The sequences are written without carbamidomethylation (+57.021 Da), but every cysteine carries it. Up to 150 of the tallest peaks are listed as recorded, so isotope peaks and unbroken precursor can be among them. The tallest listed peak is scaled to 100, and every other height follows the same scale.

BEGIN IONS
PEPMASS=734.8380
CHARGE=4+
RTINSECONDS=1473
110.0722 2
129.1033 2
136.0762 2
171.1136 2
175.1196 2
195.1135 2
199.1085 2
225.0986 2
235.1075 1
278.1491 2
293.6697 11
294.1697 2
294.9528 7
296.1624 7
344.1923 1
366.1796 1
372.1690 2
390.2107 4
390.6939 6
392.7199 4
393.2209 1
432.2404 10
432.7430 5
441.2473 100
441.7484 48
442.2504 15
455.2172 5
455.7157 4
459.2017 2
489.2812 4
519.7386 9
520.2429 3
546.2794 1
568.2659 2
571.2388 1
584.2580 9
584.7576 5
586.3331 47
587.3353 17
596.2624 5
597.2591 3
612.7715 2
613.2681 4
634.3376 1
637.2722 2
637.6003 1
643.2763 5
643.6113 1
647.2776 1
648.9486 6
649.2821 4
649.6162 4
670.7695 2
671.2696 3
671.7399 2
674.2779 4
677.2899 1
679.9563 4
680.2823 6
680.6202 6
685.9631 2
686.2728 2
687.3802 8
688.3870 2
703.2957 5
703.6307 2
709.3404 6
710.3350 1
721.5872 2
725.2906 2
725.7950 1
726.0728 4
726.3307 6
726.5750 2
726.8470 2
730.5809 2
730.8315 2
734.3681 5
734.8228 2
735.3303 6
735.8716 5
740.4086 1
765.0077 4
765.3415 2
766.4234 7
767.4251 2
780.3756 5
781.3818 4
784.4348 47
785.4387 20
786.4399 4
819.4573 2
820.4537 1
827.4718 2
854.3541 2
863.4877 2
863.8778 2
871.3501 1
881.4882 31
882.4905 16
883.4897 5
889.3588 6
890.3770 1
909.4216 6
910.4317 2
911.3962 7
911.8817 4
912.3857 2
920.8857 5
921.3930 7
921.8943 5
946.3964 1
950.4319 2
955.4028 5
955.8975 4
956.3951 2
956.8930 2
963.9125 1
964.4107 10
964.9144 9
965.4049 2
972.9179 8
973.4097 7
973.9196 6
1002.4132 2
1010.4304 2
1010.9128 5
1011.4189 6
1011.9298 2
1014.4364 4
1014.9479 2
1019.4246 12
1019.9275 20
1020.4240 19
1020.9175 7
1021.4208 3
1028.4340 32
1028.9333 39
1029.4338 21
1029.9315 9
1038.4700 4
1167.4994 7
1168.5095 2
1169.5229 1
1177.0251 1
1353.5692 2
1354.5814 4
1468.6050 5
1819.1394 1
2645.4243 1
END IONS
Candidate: YAHSHLAEEEGEDKEDSQPPTPVSQR
ID confidence: 99%
Calculated monoisotopic mass: 2935.3220 Da
Matched intensity: 79%
Backbone bonds with an ion: 21 of 25
Protein: Zinc finger protein ubi-d4 (DPF2, Q92785)
Location: 228-253
Organism: Homo sapiens
Measured neutral mass: 2935.323 Da
Order not shown by the fragments: Y1-A2, K14-D16, S24-Q25
Assigned peaks:
- y8++, 441.2473
- y8++ M+1, 441.7484
- y5, 586.3331
- y7, 784.4348
- b18++ M+1, 1028.9333
- b18++, 1028.4340
- y8, 881.4882
- b18++ M+2, 1029.4338
- b18-NH3++, 1019.9275
- y7 M+1, 785.4387
- b18-NH3++ M+1, 1020.4240
- y5 M+1, 587.3353
- y8 M+1, 882.4905
- y8++ M+2, 442.2504
- b18-H2O++, 1019.4246
- y5++, 293.6697
- b17++, 964.4107
- y8-H2O++, 432.2404
- b17++ M+1, 964.9144
- b9++, 519.7386
- b18++ M+3, 1029.9315
- b10++, 584.2580
- y6, 687.3802
- b16++ M+1, 921.3930
- int. PPT, 296.1624
- b18-NH3++ M+2, 1020.9175
- y7-H2O, 766.4234
- b10, 1167.4994
- b6, 709.3404
- b8, 909.4216
- b7++, 390.6939
- b17+++, 643.2763
- b17-H2O++, 955.4028
- b7, 780.3756
- y8-H2O++ M+1, 432.7430
- b10++ M+1, 584.7576
- b16++, 920.8857
- b8++, 455.2172
- b16++ M+2, 921.8943
- b13, 1468.6050
- b5, 596.2624
- y8 M+2, 883.4897
- b16-H2O++, 911.8817
- y7 M+2, 786.4399
- y3, 390.2107
- b7 M+1, 781.3818
- y7++, 392.7199
- b9, 1038.4700
- b8++ M+1, 455.7157
- y4, 489.2812
- b17-H2O++ M+1, 955.8975
- b9++ M+1, 520.2429
- b18-NH3++ M+3, 1021.4208
- int. HS, 225.0986
- b3, 372.1690
- b10 M+1, 1168.5095
- y7-H2O M+1, 767.4251
- b18+++, 685.9631
- b8 M+1, 910.4317
- b16-H2O++ M+1, 912.3857
- y8-H2O, 863.4877
- y6 M+1, 688.3870
- int. PPT-H2O, 278.1491
- b12, 1353.5692
- b17-H2O++ M+2, 956.3951
- p-NH3++++ M+1, 730.8315
- y1, 175.1196
- immonium Y, 136.0762
- b4, 459.2017
- immonium H, 110.0722
- y5++ M+1, 294.1697
- b11++, 612.7715
- a5, 568.2659
- int. PT, 199.1085
- p-NH3++++, 730.5809
- int. PP, 195.1135
- int. PT-CO, 171.1136
- b17-H2O++ M+3, 956.8930
- b10 M+2, 1169.5229
- b17+++ M+1, 643.6113
- y6++, 344.1923
- b12++, 677.2899
- b2, 235.1075
- y7++ M+1, 393.2209

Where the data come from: The sample was taken from Homo sapiens. The peptide ions were fragmented by HCD.